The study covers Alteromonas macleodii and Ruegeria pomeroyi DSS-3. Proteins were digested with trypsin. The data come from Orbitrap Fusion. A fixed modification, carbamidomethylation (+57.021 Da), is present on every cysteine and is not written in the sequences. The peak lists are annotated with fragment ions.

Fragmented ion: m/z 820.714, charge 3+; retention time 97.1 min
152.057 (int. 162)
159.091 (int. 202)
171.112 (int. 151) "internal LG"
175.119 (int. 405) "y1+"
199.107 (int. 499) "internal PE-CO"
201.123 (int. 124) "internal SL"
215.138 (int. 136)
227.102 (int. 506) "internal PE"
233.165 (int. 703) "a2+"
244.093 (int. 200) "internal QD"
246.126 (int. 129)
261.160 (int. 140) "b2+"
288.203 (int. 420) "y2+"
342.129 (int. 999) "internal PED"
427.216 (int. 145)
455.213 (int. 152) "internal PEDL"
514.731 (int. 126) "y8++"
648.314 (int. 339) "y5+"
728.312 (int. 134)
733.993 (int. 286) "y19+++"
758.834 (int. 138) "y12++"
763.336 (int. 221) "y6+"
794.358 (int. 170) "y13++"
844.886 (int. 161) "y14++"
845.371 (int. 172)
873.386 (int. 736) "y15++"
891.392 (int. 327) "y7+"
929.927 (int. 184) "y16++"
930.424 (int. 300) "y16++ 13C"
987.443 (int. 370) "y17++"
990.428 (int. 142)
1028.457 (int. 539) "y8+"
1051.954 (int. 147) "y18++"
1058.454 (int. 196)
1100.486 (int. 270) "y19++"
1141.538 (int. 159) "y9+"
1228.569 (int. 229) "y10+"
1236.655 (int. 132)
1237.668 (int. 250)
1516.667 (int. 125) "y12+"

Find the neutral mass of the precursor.
The m/z less the proton mass (1.00728), all multiplied by 3, is 2459.120 Da.

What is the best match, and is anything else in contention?
LFPEDLGTACQSLHQDCAELR (confidence 99%)